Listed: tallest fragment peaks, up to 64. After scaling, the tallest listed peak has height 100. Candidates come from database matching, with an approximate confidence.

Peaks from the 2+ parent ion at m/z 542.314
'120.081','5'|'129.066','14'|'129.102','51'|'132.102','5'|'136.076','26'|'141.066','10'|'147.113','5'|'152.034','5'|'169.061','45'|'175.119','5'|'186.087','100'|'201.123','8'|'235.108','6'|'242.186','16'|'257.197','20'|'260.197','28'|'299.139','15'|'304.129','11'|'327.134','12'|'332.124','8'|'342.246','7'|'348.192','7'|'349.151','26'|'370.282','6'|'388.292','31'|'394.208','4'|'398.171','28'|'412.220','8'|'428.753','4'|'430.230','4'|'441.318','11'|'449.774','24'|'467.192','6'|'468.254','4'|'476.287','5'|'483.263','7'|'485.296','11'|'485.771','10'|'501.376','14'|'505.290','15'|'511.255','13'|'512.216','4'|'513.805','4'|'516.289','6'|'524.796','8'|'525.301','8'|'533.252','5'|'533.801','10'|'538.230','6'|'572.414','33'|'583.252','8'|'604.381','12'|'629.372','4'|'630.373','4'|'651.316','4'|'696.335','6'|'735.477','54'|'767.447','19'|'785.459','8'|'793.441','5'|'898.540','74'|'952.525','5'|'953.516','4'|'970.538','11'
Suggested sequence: GQYYAIKKI
Confidence: secure, 99%
Calculated monoisotopic mass: 1082.6124 Da
Intensity explained: 70%
Cleavages seen: 8 of 8
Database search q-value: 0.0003
Taxon: Homo sapiens
Peaks accounted for: 132.102 -> y1 | 260.197 -> y2 | 388.292 -> y3 | 501.376 -> y4 | 572.414 -> y5 | 735.477 -> y6 | 898.540 -> y7 | 449.774 -> y7++ | 513.805 -> y8++ | 186.087 -> b2 | 349.151 -> b3 | 512.216 -> b4 | 583.252 -> b5 | 696.335 -> b6 | 952.525 -> b8 | 242.186 -> y2-H2O | 370.282 -> y3-H2O | 505.290 -> y8-NH3++ | 169.061 -> b2-NH3 | 332.124 -> b3-NH3 | 468.254 -> b8-NH3++ | 533.801 -> precursor-NH3++ | 235.108 -> int YA | 257.197 -> int KK | 299.139 -> int YY-CO | 327.134 -> int YY | 348.192 -> int YAI | 398.171 -> int YYA | 441.318 -> int AIKK | 476.287 -> int YAIK | 511.255 -> int YYAI | 136.076 -> immonium Y

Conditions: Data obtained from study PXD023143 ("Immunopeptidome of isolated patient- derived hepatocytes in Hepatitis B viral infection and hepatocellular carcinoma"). organism=Homo sapiens. The sample: extract: HLA-I bound peptides (immunoprecipitation). The peptides were not produced by a protease digestion step. MS/MS on Orbitrap Fusion Lumos, fragmentation by HCD.